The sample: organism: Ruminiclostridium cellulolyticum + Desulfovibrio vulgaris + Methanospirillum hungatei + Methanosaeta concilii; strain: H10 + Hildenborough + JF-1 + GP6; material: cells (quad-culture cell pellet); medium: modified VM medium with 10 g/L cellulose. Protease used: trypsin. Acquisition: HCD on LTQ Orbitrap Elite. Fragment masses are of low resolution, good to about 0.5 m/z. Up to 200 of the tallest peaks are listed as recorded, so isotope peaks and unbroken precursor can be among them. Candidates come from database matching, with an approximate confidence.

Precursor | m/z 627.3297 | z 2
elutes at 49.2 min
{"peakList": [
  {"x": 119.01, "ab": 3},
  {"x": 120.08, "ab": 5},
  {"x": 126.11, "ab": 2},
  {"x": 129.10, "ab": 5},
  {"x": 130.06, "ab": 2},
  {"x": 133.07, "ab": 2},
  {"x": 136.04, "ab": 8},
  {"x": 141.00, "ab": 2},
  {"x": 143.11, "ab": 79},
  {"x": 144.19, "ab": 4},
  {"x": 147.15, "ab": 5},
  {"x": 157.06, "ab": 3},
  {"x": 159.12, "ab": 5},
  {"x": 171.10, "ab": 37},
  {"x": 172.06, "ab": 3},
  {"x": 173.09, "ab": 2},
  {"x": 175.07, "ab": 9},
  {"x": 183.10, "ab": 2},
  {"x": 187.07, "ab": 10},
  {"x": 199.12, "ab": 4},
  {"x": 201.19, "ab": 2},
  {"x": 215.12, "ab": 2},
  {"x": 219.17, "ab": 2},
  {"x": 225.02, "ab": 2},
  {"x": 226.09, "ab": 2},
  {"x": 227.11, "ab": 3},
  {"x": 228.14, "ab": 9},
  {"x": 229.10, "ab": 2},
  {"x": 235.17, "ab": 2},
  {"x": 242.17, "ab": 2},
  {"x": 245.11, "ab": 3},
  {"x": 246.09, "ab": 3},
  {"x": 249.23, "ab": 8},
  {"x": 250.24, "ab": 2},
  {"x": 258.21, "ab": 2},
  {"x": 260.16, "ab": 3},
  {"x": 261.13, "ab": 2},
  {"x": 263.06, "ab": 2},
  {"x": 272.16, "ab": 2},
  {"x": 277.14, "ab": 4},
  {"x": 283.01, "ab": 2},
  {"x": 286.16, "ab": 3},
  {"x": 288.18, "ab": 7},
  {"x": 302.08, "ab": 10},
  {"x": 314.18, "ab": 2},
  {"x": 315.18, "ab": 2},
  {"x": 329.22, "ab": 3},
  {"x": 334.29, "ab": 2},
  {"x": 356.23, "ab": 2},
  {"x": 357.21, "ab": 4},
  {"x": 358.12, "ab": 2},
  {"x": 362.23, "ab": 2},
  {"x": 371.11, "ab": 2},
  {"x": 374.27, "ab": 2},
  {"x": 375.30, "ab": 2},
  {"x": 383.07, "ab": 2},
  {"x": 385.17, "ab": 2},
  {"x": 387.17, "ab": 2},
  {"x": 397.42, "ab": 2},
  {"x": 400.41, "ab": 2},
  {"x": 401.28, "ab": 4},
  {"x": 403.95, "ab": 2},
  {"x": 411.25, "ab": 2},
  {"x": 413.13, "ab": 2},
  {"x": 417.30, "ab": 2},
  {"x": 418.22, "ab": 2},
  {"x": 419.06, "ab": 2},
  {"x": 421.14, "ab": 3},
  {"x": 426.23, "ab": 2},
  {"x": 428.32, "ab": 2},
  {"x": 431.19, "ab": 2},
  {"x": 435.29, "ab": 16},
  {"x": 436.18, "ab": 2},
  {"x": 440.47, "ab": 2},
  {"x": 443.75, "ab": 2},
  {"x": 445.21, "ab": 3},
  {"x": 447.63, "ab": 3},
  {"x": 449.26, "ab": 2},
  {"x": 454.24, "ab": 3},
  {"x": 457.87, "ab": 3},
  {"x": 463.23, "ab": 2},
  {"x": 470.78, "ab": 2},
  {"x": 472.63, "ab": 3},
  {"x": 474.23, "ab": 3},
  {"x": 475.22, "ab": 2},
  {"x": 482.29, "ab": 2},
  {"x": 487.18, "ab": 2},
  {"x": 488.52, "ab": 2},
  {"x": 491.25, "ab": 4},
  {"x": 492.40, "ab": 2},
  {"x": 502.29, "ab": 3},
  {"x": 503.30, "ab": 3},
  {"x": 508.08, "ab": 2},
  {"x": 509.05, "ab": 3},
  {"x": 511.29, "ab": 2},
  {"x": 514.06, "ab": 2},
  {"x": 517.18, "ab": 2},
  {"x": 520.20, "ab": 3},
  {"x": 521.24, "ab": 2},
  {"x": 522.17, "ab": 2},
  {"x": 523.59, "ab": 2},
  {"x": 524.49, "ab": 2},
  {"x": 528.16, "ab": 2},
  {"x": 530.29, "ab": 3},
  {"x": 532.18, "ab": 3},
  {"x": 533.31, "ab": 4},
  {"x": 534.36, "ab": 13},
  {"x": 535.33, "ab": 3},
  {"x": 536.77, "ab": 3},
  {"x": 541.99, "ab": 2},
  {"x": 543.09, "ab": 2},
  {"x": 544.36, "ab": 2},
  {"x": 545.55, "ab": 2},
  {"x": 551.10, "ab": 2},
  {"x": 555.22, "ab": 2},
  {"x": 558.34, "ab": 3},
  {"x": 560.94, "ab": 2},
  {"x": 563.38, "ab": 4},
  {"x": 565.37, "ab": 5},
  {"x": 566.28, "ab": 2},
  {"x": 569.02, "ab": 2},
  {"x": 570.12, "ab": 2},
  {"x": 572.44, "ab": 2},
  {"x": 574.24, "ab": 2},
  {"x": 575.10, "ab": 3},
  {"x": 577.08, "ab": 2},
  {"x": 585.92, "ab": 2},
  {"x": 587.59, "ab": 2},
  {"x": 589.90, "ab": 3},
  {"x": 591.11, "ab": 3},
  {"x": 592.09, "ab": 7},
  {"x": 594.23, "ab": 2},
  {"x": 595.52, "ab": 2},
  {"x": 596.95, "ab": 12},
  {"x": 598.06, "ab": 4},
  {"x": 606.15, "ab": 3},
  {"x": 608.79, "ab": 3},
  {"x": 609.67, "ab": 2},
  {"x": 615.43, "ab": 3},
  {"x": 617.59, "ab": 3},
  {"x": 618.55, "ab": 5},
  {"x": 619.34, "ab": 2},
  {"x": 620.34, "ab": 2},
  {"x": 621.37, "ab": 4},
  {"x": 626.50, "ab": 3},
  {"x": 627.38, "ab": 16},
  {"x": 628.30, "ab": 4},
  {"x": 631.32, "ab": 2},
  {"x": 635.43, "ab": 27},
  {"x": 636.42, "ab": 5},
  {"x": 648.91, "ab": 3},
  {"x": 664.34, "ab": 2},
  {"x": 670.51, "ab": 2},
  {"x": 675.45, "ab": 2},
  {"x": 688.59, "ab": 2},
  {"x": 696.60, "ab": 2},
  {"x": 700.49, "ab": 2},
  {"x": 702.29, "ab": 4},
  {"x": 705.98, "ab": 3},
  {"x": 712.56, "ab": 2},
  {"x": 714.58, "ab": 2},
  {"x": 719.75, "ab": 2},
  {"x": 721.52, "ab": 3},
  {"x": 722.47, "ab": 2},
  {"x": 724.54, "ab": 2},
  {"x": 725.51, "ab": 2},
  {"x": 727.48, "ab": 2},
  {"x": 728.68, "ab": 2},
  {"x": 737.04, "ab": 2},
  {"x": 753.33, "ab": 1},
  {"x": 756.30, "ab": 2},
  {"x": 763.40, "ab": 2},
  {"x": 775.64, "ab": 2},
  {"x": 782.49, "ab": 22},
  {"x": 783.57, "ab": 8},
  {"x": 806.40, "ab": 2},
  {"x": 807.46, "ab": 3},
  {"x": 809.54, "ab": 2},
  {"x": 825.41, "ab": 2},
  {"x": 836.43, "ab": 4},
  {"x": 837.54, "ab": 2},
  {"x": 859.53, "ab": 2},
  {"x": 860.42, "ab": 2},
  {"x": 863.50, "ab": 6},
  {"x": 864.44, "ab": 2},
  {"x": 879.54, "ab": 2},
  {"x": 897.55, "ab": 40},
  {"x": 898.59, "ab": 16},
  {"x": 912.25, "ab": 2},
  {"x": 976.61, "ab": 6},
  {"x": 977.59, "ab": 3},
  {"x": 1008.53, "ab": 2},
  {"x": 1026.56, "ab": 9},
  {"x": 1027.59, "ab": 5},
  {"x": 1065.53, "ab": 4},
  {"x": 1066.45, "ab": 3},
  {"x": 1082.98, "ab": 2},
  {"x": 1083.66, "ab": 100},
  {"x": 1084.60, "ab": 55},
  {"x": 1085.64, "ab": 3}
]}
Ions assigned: 175.07 y1, 288.18 y2, 435.29 y3, 534.36 y4, 635.43 y5, 782.49 y6, 897.55 y7, 1026.56 y8, 1083.66 y9, 171.10 b2, 228.14 b3, 357.21 b4, 417.30 y3-H2O, 879.54 y7-H2O, 1065.53 y9-H2O, 454.24 b5-H2O, 702.29 b7-H2O, 143.11 a2, 329.22 a4, 120.08 imm F, 436.18 y3 isotope, 535.33 y4 isotope, 636.42 y5 isotope, 783.57 y6 isotope, 898.59 y7 isotope, 1027.59 y8 isotope, 1084.60 y9 isotope
Top hit: AVGEDFTVFLR
Certainty: confident, 99%
Alternative assignments: -
Modifications: none
Chemical formula: C58H88N14O17
Calculated monoisotopic mass: 1252.6452 Da
Error: -0.3 ppm
Share of listed intensity explained: 51%
Backbone bonds with an ion: 9 of 10
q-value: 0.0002
Protein's organism: Ruminiclostridium cellulolyticum
Observed mass: 1252.645 Da
Stretches of unproven order: A1-V2